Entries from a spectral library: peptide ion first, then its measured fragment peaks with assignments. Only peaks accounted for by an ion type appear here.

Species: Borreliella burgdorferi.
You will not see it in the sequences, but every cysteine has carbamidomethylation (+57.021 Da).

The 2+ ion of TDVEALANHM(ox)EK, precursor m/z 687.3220
102.06; 0.05 [imm. E]
129.10; 0.25 [y1-H2O]
130.09; 0.07 [y1-NH3]
147.11; 0.11 [y1]
187.11; 0.10 [internal DV-CO]
189.09; 0.21 [a2]
201.09; 0.06 [internal EA]
201.12; 0.10 [internal VE-CO]
215.10; 0.10 [internal DV]
217.08; 1.00 [b2]
229.12; 0.29 [internal VE]
288.16; 0.08 [a3]
298.14; 0.06 [b3-H2O]
300.16; 0.18 [internal VEA]
316.15; 0.39 [b3]
344.15; 0.08 [internal DVE]
359.19; 0.08 [y3-CH4SO]
399.15; 0.05 [internal NHM(ox)]
417.20; 0.07 [a4]
423.19; 0.25 [y3]
427.18; 0.08 [b4-H2O]
429.71; 0.05 [y7(2+)]
445.19; 0.21 [b4]
465.23; 0.10 [y8(2+)]
496.25; 0.12 [y4-CH4SO]
498.22; 0.08 [b5-H2O]
516.23; 0.17 [b5]
520.75; 0.08 [y9-H2O(2+)]
560.25; 0.25 [y4]
579.29; 0.14 [y10(2+)]
610.30; 0.16 [y5-CH4SO]
655.33; 0.10 [precursor-CH4SO(2+)]
657.27; 0.06 [y5-NH3]
674.29; 0.28 [y5]
681.33; 0.41 [y6-CH4SO]
728.31; 0.10 [y6-NH3]
745.33; 0.64 [y6]
794.42; 0.39 [y7-CH4SO]
841.39; 0.05 [y7-NH3]
858.42; 0.47 [y7]
865.45; 0.54 [y8-CH4SO]
912.42; 0.07 [y8-NH3]
929.45; 0.62 [y8]
994.50; 0.45 [y9-CH4SO]
1040.48; 0.14 [y9-H2O]
1058.50; 0.52 [y9]
1093.56; 0.13 [y10-CH4SO]
1157.56; 0.10 [y10]
Reliability: very high